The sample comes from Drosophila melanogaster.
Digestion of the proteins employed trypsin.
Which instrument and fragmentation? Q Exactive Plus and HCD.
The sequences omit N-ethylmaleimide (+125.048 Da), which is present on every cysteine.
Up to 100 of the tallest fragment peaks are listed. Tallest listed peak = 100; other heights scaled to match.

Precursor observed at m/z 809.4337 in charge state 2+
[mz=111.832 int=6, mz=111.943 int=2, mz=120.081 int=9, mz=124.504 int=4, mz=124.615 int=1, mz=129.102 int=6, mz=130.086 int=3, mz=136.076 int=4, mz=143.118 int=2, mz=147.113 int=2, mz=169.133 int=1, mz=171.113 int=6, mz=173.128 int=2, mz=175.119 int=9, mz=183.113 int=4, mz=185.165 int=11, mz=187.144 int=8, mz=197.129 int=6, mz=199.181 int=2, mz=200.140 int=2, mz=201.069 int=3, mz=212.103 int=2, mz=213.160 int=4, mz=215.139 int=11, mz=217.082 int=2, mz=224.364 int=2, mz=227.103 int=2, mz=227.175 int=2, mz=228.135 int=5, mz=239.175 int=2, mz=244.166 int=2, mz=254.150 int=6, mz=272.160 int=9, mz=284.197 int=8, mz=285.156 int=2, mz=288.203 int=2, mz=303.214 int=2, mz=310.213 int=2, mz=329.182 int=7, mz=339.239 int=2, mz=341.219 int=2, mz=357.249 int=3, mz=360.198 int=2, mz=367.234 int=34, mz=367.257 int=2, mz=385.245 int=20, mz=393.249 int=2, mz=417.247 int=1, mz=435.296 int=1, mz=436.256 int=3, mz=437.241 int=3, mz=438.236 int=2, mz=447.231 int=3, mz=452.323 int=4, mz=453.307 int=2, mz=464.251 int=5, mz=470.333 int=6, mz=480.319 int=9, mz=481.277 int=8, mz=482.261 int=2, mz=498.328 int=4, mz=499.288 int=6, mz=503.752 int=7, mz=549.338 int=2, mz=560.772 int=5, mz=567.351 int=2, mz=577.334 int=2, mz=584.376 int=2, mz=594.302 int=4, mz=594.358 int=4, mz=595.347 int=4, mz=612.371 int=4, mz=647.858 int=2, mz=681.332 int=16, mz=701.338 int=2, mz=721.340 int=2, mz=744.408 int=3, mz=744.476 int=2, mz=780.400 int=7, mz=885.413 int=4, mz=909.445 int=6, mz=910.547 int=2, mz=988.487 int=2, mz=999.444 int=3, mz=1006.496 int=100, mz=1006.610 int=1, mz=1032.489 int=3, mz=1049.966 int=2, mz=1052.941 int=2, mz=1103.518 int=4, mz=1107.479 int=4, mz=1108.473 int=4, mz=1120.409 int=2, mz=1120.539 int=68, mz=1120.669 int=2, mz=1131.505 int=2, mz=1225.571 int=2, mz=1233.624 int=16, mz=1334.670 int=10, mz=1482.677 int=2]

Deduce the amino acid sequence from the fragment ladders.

A neutral mass of 1616.853 Da follows from the precursor at m/z 809.4337 with charge 2+.

y series, read from the C-terminus, starting from water plus a proton (19.018):
y1 175.119: +156.101 = R
y3 360.198: +185.079 = a gap that fits A + N, or G + Q (order open)
y4 447.231: +87.033 = S
y5 594.302: +147.071 = F
y6 681.332: +87.030 = S
y7 780.400: +99.068 = V
y8 909.445: +129.045 = E
y9 1006.496: +97.051 = P
y10 1120.539: +114.043 = N
y11 1233.624: +113.085 = L/I
y12 1334.670: +101.046 = T
Last y -> MH+ (whole peptide): 283.19 = a gap, not read here

b series, reading in from the N-terminus, initial value a proton (1.007):
b2 171.113: +170.106 = a gap that fits A + V, or G + L/I (order open)
b3 284.197: +113.084 = L/I
b4 385.245: +101.048 = T
b5 498.328: +113.083 = L/I
b6 612.371: +114.043 = N

That gives <gap 170.106>LTLNPEVSFS<gap 185.079>R; these steps do not settle the rest. Any L could be I.

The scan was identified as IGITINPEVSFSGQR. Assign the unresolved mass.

170.106 = IG (calculated 170.106)
185.079 = GQ (calculated 185.080)
The peptide's calculated mass is 1616.852 Da.

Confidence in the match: 99%
Fragment annotation: 120.081 Imm-F | 143.118 a2 | 171.113 b2 | 175.119 y1 | 187.144 int IT-CO | 197.129 int IT-H2O | 200.140 int IN-CO | 212.103 int NP | 215.139 int IT | 227.103 int PE | 228.135 int IN | 254.150 int GIT-H2O | 272.160 int GIT | 284.197 b3 | 329.182 int TIN | 357.249 a4 | 360.198 y3 | 367.234 b4-H2O | 385.245 b4 | 447.231 y4 | 470.333 a5 | 480.319 b5-H2O | 498.328 b5 | 503.752 y9 2+ | 560.772 y10 2+ | 584.376 a6 | 594.302 y5 | 594.358 b6-H2O | 595.347 b6-NH3 | 612.371 b6 | 681.332 y6 | 780.400 y7 | 909.445 y8 | 988.487 y9-H2O | 1006.496 y9 | 1103.518 y10-NH3 | 1120.539 y10 | 1233.624 y11 | 1334.670 y12